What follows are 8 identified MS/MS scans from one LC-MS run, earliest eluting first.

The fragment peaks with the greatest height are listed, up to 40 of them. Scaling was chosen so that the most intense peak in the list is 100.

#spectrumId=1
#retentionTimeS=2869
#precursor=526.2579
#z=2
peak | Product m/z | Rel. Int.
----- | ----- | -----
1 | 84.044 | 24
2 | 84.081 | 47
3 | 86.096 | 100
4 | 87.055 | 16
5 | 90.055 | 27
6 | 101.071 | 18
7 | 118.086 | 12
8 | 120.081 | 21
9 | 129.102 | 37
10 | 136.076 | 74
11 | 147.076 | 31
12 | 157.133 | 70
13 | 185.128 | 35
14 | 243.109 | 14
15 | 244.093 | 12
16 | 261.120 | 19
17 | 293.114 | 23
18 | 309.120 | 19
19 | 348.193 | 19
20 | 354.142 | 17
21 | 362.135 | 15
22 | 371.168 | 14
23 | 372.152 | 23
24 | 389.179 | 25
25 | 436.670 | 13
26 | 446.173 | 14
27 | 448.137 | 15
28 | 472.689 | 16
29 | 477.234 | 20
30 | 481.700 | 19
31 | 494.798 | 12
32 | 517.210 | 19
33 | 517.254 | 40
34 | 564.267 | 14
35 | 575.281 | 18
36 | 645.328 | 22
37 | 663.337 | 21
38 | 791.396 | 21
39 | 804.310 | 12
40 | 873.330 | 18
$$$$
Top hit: ALYESVQNGA
Estimated confidence: 0.99
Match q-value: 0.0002 | Species: Homo sapiens | Measured neutral mass: 1050.501 Da
Marked peaks:
84.04	imm E-H2O
86.10	imm L/I
87.06	imm N
90.06	y1
101.07	imm Q
136.08	imm Y
147.08	y2
157.13	a2
185.13	b2
243.11	y3-H2O
244.09	y3-NH3
261.12	y3
293.11	int. YE
348.19	b3
371.17	y4-H2O
372.15	y4-NH3
389.18	y4
477.23	b4
517.25	precursor-H2O++
564.27	b5
575.28	y6
645.33	b6-H2O
663.34	b6
791.40	b7

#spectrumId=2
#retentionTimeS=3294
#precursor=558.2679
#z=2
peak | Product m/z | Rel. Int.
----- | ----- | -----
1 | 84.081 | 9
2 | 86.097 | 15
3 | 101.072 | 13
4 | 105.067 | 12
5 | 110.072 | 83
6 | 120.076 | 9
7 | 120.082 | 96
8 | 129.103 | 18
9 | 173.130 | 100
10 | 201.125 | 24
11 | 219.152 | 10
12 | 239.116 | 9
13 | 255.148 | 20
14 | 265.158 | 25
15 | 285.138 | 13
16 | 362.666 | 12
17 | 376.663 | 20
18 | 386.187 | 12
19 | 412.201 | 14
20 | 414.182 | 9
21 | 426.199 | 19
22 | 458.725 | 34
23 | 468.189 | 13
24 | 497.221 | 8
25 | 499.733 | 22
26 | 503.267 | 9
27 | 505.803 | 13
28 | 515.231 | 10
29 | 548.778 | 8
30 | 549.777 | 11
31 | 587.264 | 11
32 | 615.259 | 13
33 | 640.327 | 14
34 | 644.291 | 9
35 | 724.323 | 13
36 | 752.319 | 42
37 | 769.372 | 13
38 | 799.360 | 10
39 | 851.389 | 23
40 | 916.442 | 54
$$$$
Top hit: SQDHFHVFV
Estimated confidence: 0.99
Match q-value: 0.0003 | Species: Homo sapiens | Measured neutral mass: 1114.521 Da
Marked peaks:
101.07	imm Q
110.07	imm H
120.08	imm F
265.16	y2
285.14	int. HF
376.66	b6++
426.20	b7++
468.19	b4
499.73	b8++
587.26	a5
615.26	b5
724.32	a6
752.32	b6
851.39	b7
Likely also present: TVFEHTFHV/2 at m/z 558.78, with b2 201.13, y2 255.15, y4 503.27, y5 640.33, y6 769.37, y7 916.44

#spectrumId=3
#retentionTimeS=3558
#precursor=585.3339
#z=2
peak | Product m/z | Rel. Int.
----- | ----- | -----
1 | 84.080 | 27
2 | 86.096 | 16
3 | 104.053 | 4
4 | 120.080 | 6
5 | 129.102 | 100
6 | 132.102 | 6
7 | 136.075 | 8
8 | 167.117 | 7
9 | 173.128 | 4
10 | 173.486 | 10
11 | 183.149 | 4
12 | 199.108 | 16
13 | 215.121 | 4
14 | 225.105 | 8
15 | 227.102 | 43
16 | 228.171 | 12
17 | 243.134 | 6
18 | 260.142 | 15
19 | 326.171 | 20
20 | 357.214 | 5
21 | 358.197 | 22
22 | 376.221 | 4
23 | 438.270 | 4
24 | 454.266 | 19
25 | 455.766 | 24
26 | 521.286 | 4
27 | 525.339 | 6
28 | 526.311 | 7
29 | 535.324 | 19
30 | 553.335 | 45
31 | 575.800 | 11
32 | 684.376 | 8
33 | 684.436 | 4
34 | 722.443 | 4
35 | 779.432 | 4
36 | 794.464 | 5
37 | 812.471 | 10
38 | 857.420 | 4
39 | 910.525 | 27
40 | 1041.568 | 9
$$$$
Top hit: KMPEVKVPEI
Estimated confidence: 0.99
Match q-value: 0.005 | Species: Homo sapiens | Measured neutral mass: 1168.653 Da
Marked peaks:
84.08	imm K-NH3
86.10	imm L/I
104.05	imm M
132.10	y1
243.13	y2-H2O
260.14	b2
326.17	int. PEV
357.21	int. EVK
358.20	y3
454.27	int. PEVK
455.77	y8++
521.29	y9++
553.34	int. PEVKV
684.44	y6
794.46	b7-H2O
812.47	b7
910.53	y8
1041.57	y9

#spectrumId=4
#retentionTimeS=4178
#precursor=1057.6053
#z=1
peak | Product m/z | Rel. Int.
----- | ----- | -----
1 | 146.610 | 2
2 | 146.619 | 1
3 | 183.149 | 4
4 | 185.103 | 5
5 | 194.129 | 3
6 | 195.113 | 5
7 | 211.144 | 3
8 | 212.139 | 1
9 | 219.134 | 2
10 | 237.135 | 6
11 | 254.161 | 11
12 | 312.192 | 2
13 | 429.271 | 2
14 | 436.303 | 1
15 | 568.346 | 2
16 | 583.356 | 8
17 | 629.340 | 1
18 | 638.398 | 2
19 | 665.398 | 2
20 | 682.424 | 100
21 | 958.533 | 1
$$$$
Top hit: FLDPRPLTV
Estimated confidence: 0.90
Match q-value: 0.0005 | Species: Homo sapiens | Measured neutral mass: 1056.598 Da
Marked peaks:
183.15	int. PL-CO
211.14	int. PL
219.13	y2
254.16	int. PR
312.19	int. PLT
429.27	y4
568.35	y5-NH3
629.34	b5
665.40	y6-NH3
682.42	y6

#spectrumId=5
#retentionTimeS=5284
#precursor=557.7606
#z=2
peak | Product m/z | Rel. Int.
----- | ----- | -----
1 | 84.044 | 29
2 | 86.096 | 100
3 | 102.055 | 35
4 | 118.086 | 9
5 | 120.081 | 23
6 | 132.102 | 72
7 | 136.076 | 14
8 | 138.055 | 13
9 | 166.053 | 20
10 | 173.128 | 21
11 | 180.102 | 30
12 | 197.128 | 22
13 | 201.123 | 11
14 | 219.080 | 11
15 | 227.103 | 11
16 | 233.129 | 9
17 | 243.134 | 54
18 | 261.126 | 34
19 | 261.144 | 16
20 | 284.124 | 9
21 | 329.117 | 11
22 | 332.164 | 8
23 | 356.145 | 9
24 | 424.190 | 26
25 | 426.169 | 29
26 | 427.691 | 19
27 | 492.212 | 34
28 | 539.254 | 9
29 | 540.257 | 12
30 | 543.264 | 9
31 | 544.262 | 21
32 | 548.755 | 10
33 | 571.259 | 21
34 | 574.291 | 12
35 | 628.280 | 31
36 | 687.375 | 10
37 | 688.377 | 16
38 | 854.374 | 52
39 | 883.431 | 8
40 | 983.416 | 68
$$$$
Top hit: LM[Oxidation]YFGPEEL
Estimated confidence: 0.99
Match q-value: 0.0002 | Species: Homo sapiens | Measured neutral mass: 1113.507 Da
Marked peaks:
84.04	imm E-H2O
86.10	imm L/I
102.06	imm E
120.08	imm F
132.10	y1
136.08	imm Y
197.13	b2-CH4SO
227.10	int. PE
233.13	a2
243.13	y2-H2O
261.13	b2
261.14	y2
284.12	int. GPE
356.15	int. PEE
424.19	b3
543.26	a4
544.26	y5
548.76	precursor-H2O++
571.26	b4
628.28	b5
854.37	b7
983.42	b8

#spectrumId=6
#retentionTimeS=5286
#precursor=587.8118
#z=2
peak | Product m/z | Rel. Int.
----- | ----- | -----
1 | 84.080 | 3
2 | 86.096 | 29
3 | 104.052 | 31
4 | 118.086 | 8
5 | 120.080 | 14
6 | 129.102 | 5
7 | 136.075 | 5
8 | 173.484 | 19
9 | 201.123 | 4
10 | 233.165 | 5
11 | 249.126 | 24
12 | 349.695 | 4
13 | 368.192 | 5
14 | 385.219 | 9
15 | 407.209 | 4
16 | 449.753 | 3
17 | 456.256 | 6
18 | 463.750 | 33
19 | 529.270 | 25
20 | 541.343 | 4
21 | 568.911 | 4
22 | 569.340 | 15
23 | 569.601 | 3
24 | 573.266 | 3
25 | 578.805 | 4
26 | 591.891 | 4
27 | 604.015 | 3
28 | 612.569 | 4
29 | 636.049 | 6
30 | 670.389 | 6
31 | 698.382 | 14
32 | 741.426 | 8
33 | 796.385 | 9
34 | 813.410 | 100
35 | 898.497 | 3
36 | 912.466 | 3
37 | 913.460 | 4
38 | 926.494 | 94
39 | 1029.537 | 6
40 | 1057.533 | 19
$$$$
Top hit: RLDAIEDLMV
Estimated confidence: 0.99
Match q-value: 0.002 | Species: Homo sapiens | Measured neutral mass: 1173.609 Da
Marked peaks:
86.10	imm L/I
104.05	imm M
118.09	y1
249.13	y2
349.70	b6++
368.19	b3-NH3
385.22	b3
407.21	b7++
456.26	b4
463.75	b8++
529.27	b9++
541.34	a5
569.34	b5
578.81	precursor-H2O++
670.39	a6
698.38	b6
796.39	b7-NH3
813.41	b7
898.50	a8
926.49	b8
1029.54	a9
1057.53	b9

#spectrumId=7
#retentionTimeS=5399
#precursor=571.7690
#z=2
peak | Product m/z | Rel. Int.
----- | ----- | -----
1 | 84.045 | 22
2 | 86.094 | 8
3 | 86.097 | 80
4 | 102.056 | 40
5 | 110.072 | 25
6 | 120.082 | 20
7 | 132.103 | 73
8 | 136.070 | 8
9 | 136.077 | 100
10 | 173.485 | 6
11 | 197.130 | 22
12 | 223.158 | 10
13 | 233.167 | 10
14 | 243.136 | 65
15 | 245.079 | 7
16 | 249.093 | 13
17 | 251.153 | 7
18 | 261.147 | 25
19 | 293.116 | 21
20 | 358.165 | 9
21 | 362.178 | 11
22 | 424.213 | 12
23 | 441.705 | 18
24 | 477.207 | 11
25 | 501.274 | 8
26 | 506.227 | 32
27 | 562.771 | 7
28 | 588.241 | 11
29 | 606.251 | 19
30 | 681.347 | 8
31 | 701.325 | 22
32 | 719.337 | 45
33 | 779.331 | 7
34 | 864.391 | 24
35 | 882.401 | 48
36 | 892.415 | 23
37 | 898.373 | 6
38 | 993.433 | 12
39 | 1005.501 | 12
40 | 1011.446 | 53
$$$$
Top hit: M[Oxidation]TIDELYEL
Estimated confidence: 0.99
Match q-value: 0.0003 | Species: Homo sapiens | Measured neutral mass: 1141.523 Da
Marked peaks:
84.05	imm E-H2O
86.10	imm L/I
102.06	imm E
132.10	y1
136.08	imm Y
243.14	y2-H2O
245.08	int. DE
249.09	b2
261.15	y2
293.12	int. YE
358.17	int. IDE
362.18	b3
424.21	y3
477.21	b4
562.77	precursor-H2O++
588.24	b5-H2O
606.25	b5
701.33	b6-H2O
719.34	b6
864.39	b7-H2O
882.40	b7
993.43	b8-H2O
1011.45	b8

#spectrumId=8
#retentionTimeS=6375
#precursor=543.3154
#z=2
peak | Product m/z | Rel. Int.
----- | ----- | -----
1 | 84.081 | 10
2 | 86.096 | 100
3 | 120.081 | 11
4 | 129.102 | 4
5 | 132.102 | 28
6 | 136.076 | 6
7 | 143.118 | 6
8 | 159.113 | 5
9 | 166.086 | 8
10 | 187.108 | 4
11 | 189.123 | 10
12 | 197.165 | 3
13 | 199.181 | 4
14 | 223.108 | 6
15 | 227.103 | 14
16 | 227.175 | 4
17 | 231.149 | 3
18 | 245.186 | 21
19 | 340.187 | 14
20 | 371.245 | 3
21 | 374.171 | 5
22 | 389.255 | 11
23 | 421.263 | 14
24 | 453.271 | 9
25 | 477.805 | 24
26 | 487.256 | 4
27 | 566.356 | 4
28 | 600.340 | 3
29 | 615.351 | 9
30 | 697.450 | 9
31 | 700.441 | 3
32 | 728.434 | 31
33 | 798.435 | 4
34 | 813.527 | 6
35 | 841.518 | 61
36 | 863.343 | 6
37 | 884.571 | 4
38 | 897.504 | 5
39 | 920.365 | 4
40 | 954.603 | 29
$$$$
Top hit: SVLDAAQIVGL
Estimated confidence: 0.90
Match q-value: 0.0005 | Species: Homo sapiens | Measured neutral mass: 1084.616 Da
Marked peaks:
86.10	imm L/I
132.10	y1
159.11	a2
187.11	b2
189.12	y2
798.44	b8
897.50	b9

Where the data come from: Source organism: Homo sapiens. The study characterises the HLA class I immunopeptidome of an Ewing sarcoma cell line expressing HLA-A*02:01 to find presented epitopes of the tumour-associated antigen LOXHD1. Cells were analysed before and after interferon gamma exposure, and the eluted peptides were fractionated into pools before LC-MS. Experimental condition: run type: fraction series; strain: SK-N-MC expressing HLA-A*02:01; material: cells; health: Ewing sarcoma; treatment: interferon gamma; dose: 100 IU/mL; time: 24 h; extract: HLA class I peptides (bb7.2 immunoprecipitation); fraction: 2. Protease digestion: not performed. Acquired on Orbitrap Fusion with HCD.